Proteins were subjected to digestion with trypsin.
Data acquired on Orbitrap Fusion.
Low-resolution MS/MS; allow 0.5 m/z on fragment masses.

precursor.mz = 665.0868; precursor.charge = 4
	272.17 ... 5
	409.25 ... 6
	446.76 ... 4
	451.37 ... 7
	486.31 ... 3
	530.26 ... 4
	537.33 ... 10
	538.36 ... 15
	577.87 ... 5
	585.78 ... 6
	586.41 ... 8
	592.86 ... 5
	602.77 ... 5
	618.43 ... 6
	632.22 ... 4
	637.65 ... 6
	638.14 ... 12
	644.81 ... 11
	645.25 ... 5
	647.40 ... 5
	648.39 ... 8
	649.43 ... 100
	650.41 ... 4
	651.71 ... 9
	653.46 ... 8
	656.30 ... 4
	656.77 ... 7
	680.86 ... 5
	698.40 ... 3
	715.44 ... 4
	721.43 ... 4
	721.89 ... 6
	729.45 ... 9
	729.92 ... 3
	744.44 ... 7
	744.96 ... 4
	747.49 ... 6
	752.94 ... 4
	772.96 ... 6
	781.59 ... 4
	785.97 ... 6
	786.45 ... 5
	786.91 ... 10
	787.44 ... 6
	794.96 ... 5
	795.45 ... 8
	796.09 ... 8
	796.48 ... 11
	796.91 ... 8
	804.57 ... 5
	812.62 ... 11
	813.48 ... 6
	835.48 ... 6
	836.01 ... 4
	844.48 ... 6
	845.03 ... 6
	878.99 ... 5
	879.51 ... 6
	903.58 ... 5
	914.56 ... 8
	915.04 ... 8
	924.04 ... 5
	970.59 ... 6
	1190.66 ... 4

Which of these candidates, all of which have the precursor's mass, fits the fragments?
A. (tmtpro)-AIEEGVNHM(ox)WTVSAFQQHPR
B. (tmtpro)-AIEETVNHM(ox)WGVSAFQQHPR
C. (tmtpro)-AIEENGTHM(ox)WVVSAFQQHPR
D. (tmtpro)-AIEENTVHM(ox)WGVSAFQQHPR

A - (tmtpro)-AIEEGVNHM(ox)WTVSAFQQHPR. b and y ions matched: 18 for A, 14 for B, 13 for C and 14 for D.

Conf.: 99%
Peak assignments:
m/z 272.17: y2
m/z 409.25: y3
m/z 537.33: y4
m/z 970.59: y8
m/z 638.14: y16^3+
m/z 618.43: b3
m/z 747.49: b4
m/z 804.57: b5
m/z 903.58: b6
m/z 651.71: b9^2+
m/z 794.96: b11^2+
m/z 844.48: b12^2+
m/z 796.48: b18^3+
m/z 648.39: y5-NH3
m/z 729.45: b4-H2O
m/z 914.56: b14-H2O^2+
m/z 812.62: y6 or y13-NH3^2+